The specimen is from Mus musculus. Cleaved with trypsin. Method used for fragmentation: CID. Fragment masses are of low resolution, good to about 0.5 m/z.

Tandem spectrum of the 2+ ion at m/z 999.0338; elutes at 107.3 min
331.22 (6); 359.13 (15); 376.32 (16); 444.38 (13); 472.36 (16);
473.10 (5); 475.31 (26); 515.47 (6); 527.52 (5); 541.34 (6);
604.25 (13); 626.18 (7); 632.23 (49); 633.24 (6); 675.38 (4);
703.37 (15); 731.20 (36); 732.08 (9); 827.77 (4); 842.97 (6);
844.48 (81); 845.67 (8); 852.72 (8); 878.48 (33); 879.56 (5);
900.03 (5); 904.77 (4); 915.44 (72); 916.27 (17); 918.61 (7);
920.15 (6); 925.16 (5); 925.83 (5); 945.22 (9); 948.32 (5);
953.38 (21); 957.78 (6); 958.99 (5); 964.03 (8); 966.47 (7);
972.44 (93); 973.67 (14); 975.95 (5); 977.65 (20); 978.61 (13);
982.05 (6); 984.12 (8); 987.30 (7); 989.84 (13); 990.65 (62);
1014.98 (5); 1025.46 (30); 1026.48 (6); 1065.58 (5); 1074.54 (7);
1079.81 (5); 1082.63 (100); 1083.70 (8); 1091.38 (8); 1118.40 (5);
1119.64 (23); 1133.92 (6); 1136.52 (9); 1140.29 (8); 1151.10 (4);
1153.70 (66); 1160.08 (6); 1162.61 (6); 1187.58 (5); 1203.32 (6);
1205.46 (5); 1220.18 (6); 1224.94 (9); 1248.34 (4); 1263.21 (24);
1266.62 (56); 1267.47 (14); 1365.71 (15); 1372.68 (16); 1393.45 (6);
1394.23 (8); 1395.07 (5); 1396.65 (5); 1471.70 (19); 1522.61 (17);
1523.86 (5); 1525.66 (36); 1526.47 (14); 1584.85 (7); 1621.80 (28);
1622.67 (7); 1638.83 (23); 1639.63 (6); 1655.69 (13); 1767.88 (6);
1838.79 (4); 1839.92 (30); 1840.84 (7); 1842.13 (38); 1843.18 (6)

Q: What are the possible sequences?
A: (+229.16)-EIC(+57.02)VLAGFC(+57.02)NEVK(+229.16)
Probability correct: 0.99

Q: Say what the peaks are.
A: {"1082.63": "y7", "972.44": "b7", "844.48": "b5", "915.44": "b6", "1153.70": "y8", "1266.62": "y9", "632.23": "b3", "731.20": "b4", "1525.66": "y11", "878.48": "y5", "1025.46": "y6", "1621.80": "b12", "475.31": "y2", "1638.83": "y12", "1119.64": "b8", "916.27": "b6 iso1", "1522.61": "b11", "376.32": "y1", "472.36": "b2", "703.37": "a4", "359.13": "b1", "1365.71": "y10", "1267.47": "y9 iso1", "1526.47": "y11 iso1", "604.25": "y3 or a3", "444.38": "a2", "989.84": "precursor-H2O(2+)", "1136.52": "y8-NH3", "732.08": "b4 iso1", "1083.70": "y7 iso1", "845.67": "b5 iso1", "1622.67": "b12 iso1", "1393.45": "b10", "633.24": "b3 iso1", "1026.48": "y6 iso1", "1639.63": "y12 iso1", "331.22": "a1", "879.56": "y5 iso1", "1065.58": "y7-NH3"}

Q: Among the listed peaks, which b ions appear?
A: b1, b2, b3, b4, b5, b6, b7, b8, b10, b11 and b12.

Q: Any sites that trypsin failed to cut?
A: Count: 0.

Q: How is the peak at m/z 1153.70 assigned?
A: Peak m/z 1153.70 -> y8: the last 8 residues (AGFCNEVK), charge 1+.

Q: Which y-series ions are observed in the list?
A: y1, y2, y5, y6, y7, y8, y9, y10, y11 and y12.